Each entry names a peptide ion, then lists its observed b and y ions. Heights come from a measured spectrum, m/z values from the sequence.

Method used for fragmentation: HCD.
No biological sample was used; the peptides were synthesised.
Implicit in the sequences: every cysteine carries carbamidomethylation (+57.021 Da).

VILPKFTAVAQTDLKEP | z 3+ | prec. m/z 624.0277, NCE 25
116.071 919 y1+
213.160 999 b2+
245.113 80 y2+
326.244 400 b3+
351.687 60 y6++
373.208 200 y3+
415.716 120 y7++
435.776 90 b8++
451.235 120 y8++
485.310 180 b9++
500.769 20 y9++
520.829 120 b10++
584.858 50 b11++
586.812 20 y11++
601.319 260 y5+
635.382 90 b12++
692.895 70 b13++
698.460 20 b6+
702.367 519 y6+
724.393 20 y13++
749.437 30 b14++
772.920 410 y14++
799.508 40 b7+
829.462 450 y15++
830.425 360 y7+
870.545 460 b8+
878.006 759 b16++
886.004 40 y16++
901.463 250 y8+
969.613 320 b9+
1000.531 30 y9+
1040.650 170 b10+
1168.709 30 b11+
1172.616 50 y11+
1384.783 40 b13+
1497.868 20 b14+

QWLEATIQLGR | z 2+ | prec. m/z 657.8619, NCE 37
175.119 210 y1+
232.140 160 y2+
315.145 160 b2+
345.224 170 y3+
428.229 90 b3+
473.283 290 y4+
586.367 270 y5+
687.415 549 y6+
758.452 969 y7+
887.495 979 y8+
1000.579 999 y9+
1186.658 60 y10+

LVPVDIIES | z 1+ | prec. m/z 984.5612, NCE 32
213.160 307 b2+
235.092 77 y2+
310.213 384 b3+
348.177 230 y3+
524.308 538 b5+
637.392 999 b6+
750.476 230 b7+
772.409 999 y7+

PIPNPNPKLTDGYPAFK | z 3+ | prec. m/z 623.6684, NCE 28
147.113 20 y1+
211.144 180 b2+
294.181 30 y2+
462.271 80 y4+
618.835 50 y11++
675.856 10 y12++
682.356 60 y6+
724.383 340 y13++
781.404 70 y14++
797.383 20 y7+
829.930 999 y15++
886.473 20 y16++
898.430 60 y8+
1011.515 30 y9+
1236.662 70 y11+
1447.758 30 y13+

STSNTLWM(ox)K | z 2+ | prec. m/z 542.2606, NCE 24
147.113 174 y1+
189.087 546 b2+
294.148 232 y2+
390.162 81 b4+
448.221 186 y7++
480.228 407 y3+
491.210 58 b5+
498.745 163 y8++
593.312 302 y4+
604.294 35 b6+
694.359 395 y5+
790.373 35 b7+
808.402 360 y6+
895.434 999 y7+
937.408 35 b8+

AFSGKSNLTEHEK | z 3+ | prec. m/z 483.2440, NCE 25
219.113 100 b2+
276.155 10 y2+
413.214 20 y3+
542.257 40 y4+
543.283 30 y9++
571.794 80 y10++
615.310 999 y11++
643.305 60 y5+
688.844 120 y12++
692.336 20 b7+
870.432 10 y7+
957.464 30 y8+

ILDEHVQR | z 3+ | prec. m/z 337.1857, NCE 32
175.119 410 y1+
227.175 20 b2+
270.156 769 y4++
303.178 569 y2+
334.677 110 y5++
392.191 300 y6++
402.246 999 y3+
448.733 100 y7++
539.305 609 y4+
668.347 330 y5+
783.374 470 y6+

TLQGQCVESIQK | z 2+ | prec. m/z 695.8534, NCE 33
147.113 250 y1+
215.139 519 b2+
275.171 310 y2+
343.198 150 b3+
388.255 150 y3+
400.219 50 b4+
432.218 30 y7++
475.287 569 y4+
496.247 20 y8++
588.788 110 y10++
604.330 579 y5+
645.330 20 y11++
688.308 30 b6+
703.398 280 y6+
787.377 20 b7+
863.429 509 y7+
991.488 110 y8+
1048.509 999 y9+
1176.568 260 y10+

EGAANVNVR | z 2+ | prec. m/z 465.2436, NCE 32
175.119 559 y1+
187.071 380 b2+
258.108 90 b3+
274.187 110 y2+
329.146 60 b4+
336.693 50 y6++
388.230 529 y3+
487.299 500 y4+
601.342 999 y5+
672.379 869 y6+
743.416 280 y7+
800.437 140 y8+

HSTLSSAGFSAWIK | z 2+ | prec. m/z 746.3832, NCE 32
147.113 390 y1+
225.098 999 b2+
260.197 360 y2+
326.146 130 b3+
439.230 130 b4+
444.714 30 b9++
446.276 260 y3+
488.230 90 b10++
517.313 120 y4+
526.262 100 b5+
604.345 190 y5+
616.788 90 b12++
684.331 100 b7+
741.353 130 b8+
808.435 230 y7+
879.472 160 y8+
888.421 140 b9+
966.504 260 y9+
975.453 80 b10+
1046.490 470 b11+
1053.536 519 y10+
1166.620 220 y11+
1232.569 250 b12+
1267.668 460 y12+
1345.654 100 b13+
1354.700 370 y13+

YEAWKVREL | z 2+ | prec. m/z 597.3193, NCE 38
132.102 30 y1+
293.113 749 b2+
322.708 50 y5++
364.150 210 b3+
415.748 130 y6++
417.246 190 y3+
451.266 80 y7++
516.314 579 y4+
644.409 999 y5+
830.488 629 y6+
901.525 909 y7+
1030.568 300 y8+

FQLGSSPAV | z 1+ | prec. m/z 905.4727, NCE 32
189.123 60 y2+
276.134 959 b2+
286.176 999 y3+
373.208 220 y4+
389.218 130 b3+
446.240 110 b4+
533.272 40 b5+
620.304 60 b6+
630.346 160 y7+